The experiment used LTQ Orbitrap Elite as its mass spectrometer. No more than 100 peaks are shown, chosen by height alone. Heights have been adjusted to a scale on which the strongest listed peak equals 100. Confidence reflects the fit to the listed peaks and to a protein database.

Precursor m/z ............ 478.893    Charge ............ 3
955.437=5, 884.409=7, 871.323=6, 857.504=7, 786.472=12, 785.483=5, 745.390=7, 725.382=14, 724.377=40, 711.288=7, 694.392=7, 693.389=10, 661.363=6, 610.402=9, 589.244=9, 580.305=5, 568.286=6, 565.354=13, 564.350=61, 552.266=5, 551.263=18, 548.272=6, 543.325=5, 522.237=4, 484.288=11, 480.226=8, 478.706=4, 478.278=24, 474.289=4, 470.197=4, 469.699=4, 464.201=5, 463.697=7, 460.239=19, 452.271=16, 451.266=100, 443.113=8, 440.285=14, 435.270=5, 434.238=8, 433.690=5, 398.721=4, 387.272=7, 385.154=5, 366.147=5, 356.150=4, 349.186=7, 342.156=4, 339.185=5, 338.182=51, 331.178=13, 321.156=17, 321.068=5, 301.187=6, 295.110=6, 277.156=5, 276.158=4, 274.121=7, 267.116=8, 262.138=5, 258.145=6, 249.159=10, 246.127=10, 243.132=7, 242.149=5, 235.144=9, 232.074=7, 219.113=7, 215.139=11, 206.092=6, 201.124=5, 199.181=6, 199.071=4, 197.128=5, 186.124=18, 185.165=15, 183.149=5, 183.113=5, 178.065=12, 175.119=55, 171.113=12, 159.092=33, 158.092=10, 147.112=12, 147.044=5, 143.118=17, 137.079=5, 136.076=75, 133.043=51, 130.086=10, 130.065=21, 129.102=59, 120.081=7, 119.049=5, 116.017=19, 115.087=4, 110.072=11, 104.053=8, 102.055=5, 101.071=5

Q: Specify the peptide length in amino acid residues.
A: 11 residues in total.

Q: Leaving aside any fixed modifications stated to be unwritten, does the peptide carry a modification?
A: Yes, the peptide carries carbamidomethylation on C6 and carbamidomethylation on C7.

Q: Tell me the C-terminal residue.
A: Arginine, written R.

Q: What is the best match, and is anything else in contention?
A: GKYMAC(cam)C(cam)LLYR, probability 99%

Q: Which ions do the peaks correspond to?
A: 175.119 y1 | 338.182 y2 | 451.266 y3 | 564.350 y4 | 724.377 y5 | 884.409 y6 | 955.437 y7 | 186.124 b2 | 349.186 b3 | 551.263 b5 | 711.288 b6 | 356.150 b6 2+ | 871.323 b7 | 158.092 y1-NH3 | 321.156 y2-NH3 | 434.238 y3-NH3 | 331.178 b3-H2O | 232.074 internal AC(cam) | 246.127 internal C(cam)L-CO | 249.159 internal LY-CO | 267.116 internal YM-CO | 274.121 internal C(cam)L | 277.156 internal LY | 295.110 internal YM | 321.068 internal C(cam)C(cam) | 366.147 internal YMA | 104.053 imm M | 133.043 imm C(cam) | 136.076 imm Y | 137.079 imm Y M+1 | 339.185 y2 M+1 | 452.271 y3 M+1 | 552.266 b5 M+1 | 565.354 y4 M+1 | 725.382 y5 M+1